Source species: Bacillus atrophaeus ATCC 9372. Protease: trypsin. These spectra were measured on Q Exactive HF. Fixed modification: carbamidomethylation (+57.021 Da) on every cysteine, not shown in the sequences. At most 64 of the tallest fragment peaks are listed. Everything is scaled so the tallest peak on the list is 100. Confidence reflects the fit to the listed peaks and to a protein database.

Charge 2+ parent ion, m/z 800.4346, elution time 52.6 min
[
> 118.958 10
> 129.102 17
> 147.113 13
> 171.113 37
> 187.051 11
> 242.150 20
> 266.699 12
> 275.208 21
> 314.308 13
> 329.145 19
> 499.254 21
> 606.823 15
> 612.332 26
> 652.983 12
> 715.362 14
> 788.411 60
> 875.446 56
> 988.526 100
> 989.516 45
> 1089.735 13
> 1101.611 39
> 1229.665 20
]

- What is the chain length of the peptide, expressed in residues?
  Residue count: 15.

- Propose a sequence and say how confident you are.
  VAAEQILSGPETEKK (confidence 99%)

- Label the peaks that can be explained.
  147.113 [y1]; 275.208 [y2]; 788.411 [y7]; 875.446 [y8]; 988.526 [y9]; 1101.611 [y10]; 1229.665 [y11]; 171.113 [b2]; 242.150 [b3]; 499.254 [b5]; 612.332 [b6]; 129.102 [y1-18]; 606.823 [y11-17(2+)]; 329.145 [int AEQ]

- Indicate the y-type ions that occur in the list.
  y1, y2, y7, y8, y9, y10 and y11.

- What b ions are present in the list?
  b2, b3, b5 and b6.

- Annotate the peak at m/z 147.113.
  The ion at m/z 147.113 is y1, corresponding to the last residue (K), charge 1+.

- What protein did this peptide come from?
  6-phosphogluconate dehydrogenase, decarboxylating (BATR1942_18025, A0ABN3ZG45), residues 296 to 310.